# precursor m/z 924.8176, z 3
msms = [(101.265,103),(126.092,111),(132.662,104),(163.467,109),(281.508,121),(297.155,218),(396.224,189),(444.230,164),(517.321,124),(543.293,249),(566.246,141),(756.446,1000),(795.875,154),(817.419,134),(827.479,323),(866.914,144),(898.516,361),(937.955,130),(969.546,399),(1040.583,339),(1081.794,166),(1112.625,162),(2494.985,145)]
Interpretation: FPAQVPSAHQPSASGGAAAAAAAPAAPAAPR(+6) - fairly confident
Molecular formula: C115[13C]6H188N38O37
Mass error: +4.0 ppm
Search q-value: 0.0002
Protein: E3 ubiquitin-protein ligase ZNRF2 (ZNRF2, Q8NHG8)
Neutral mass: 2771.431 Da
Residues whose order the peaks leave open: F1-Q4, P6-A17, P24-A26, P27-R31
Ions assigned: y8 756.446, y11 969.546, y10 898.516, y12 1040.583, y9 827.479, b5 543.293, internal PAQ 297.155, internal PAQV 396.224, b4 444.230, b17++ 795.875, b19++ 866.914, b21++ 937.955, y5 517.321

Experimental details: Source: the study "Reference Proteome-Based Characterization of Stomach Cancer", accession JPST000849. The sample derives from Homo sapiens. Sample details: strain: SNU-1; material: cells; health: stomach cancer; fraction: fraction 7. Protease for the digest: trypsin. These are HCD spectra acquired on Q Exactive.